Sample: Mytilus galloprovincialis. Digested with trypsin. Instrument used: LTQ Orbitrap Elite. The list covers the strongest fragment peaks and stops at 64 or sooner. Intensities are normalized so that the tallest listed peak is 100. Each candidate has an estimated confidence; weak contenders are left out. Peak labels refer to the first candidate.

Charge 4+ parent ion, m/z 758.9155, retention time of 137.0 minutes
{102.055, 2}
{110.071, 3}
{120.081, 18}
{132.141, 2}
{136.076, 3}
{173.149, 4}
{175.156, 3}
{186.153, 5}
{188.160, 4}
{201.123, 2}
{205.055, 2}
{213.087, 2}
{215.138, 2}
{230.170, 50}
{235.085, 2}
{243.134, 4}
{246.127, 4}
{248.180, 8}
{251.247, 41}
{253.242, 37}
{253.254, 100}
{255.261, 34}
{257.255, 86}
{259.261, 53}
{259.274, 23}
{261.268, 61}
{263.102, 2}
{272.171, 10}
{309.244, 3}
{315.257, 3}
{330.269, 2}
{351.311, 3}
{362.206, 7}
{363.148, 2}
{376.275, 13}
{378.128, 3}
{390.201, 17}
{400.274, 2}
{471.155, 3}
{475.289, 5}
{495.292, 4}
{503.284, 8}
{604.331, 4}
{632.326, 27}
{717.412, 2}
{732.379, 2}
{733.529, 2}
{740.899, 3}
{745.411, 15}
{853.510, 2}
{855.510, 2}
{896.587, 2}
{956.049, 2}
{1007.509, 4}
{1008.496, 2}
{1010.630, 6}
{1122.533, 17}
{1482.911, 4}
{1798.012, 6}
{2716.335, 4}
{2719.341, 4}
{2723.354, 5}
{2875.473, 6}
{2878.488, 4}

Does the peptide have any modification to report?
Yes - a TMT 6/10/11-plex tag on the N-terminus, carbamidomethylation on C1, a TMT 6/10/11-plex tag on K12, a TMT 6/10/11-plex tag on K16 and a TMT 6/10/11-plex tag on K17.

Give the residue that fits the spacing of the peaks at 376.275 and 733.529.
The gap equals 357.254 and corresponds to lysine (K) with a TMT 6/10/11-plex tag, which has a residue mass of 357.258.

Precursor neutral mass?
Computed: 3031.633 Da. Method: (m/z − 1.00728) × 4.

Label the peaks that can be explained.
102.055,imm(E)
120.081,imm(F)
136.076,imm(Y)
230.170,cleaved tag
362.206,a1
376.275,y1
378.128,internal FDD
390.201,b1
475.289,a2
503.284,b2
604.331,a3
632.326,b3
717.412,a4
733.529,y2
745.411,b4
896.587,y3
956.049,y10(2+)
1007.509,b6
1010.630,y4
1122.533,b7
1482.911,y6
1798.012,y9

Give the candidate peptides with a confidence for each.
[TMT6plex]-C[Carbamidomethyl]IELFDDIAEDK[TMT6plex]DNYK[TMT6plex]K[TMT6plex] (confident, 99%)

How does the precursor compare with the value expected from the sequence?
Calculation gives m/z 758.9160, hence an error of -0.6 ppm.

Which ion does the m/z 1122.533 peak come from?
It is b7 at m/z 1122.533: the first 7 residues (CIELFDD), charge 1+.

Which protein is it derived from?
Heat shock protein 90 (hsp90-2, C0Z203), residues 412 to 428; number of other genes with the same peptide: 2.

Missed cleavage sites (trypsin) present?
2 in total, after K12 and K16.